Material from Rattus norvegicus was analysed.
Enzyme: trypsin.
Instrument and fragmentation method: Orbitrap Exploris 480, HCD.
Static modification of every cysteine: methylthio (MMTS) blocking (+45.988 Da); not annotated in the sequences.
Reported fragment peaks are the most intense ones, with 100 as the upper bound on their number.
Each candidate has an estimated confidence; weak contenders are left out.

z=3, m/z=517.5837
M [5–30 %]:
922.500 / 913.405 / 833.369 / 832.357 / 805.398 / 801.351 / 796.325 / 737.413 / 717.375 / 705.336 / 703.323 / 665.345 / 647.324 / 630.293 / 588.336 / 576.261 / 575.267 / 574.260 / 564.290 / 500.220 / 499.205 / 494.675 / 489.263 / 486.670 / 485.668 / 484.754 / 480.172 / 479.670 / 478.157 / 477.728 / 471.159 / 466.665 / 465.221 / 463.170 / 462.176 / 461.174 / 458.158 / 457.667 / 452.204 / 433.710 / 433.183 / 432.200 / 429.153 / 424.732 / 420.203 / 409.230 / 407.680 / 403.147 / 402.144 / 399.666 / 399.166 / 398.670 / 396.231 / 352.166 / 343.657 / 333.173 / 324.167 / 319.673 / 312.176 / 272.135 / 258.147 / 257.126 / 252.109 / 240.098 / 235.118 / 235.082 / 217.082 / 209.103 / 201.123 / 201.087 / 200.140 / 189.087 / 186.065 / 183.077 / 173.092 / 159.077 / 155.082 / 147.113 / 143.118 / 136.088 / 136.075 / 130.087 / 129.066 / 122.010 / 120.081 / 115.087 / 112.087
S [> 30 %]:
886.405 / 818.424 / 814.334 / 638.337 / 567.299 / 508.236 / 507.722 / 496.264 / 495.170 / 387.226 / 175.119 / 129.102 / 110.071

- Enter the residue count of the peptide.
  15 amino acid residues.

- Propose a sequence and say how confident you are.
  {"AHAGQVTCVAASPHR": "secure"}

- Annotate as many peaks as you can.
  H immonium = 110.071; R-NH3 immonium = 112.087; y_1+ = 175.119; b_2+ = 209.103; internal AGQ = 257.126; y_2+ = 312.176; y_6++ = 319.673; b_7-H2O++ = 324.167; b_7++ = 333.173; b_8-H2O++ = 398.670; y_3+ = 409.230; b_5+ = 465.221; y_4+ = 496.264; b_6+ = 564.290; y_5+ = 567.299; y_6+ = 638.337; b_7-H2O+ = 647.324; b_7+ = 665.345; y_7+ = 737.413; b_8-H2O+ = 796.325; b_8+ = 814.334; y_8+ = 886.405; b_9+ = 913.405